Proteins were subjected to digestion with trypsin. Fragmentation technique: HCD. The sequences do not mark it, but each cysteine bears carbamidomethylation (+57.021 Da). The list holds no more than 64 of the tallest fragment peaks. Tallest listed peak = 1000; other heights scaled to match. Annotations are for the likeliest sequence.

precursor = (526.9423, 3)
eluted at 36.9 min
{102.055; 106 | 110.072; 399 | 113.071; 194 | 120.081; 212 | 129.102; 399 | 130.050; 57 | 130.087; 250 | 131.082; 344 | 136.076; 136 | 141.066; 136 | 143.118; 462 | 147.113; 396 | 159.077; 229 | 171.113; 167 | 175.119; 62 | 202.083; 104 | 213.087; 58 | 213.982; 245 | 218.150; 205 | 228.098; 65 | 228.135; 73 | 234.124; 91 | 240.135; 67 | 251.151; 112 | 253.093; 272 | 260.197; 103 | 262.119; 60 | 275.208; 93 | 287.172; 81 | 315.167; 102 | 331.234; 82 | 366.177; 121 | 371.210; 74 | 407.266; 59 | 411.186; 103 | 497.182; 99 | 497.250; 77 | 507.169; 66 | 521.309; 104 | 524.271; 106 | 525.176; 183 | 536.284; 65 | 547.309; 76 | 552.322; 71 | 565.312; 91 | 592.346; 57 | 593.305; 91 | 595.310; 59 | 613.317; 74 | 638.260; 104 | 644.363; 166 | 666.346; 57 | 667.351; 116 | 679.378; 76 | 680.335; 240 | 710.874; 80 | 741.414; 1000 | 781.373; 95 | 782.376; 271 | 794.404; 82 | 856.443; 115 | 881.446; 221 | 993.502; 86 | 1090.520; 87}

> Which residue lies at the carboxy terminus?
Lysine, i.e. K.

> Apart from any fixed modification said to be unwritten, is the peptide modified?
No, there is none to report.

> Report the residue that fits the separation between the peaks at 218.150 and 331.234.
The peaks are 113.084 apart, matching leucine or isoleucine (L/I) with residue mass 113.084.

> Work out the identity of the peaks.
147.113: y1
218.150: y2
331.234: y3
547.309: y5
644.363: y6
741.414: y7
371.210: y7(2+)
856.443: y8
993.502: y9
497.250: y9(2+)
710.874: y14(2+)
159.077: b2
129.102: y1-18
130.087: y1-17
141.066: b2-18
228.098: b3-18
131.082: a2
143.118: int. GL-28
171.113: int. GL
202.083: int. SGG
213.087: int. DP
228.135: int. GGL
251.151: int. LH
253.093: int. HD
315.167: int. SGGL
366.177: int. LHD
411.186: int. PPSE
524.271: int. PPSEI
595.310: int. PPSEIA
102.055: E immonium
110.072: H immonium

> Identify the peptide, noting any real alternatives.
1. GTSGGLLHDPPSEIAK: almost certain, 99%

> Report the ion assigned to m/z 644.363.
Identity of m/z 644.363: y6 - the last 6 residues (PSEIAK), charge 1+.

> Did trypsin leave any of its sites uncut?
None were missed.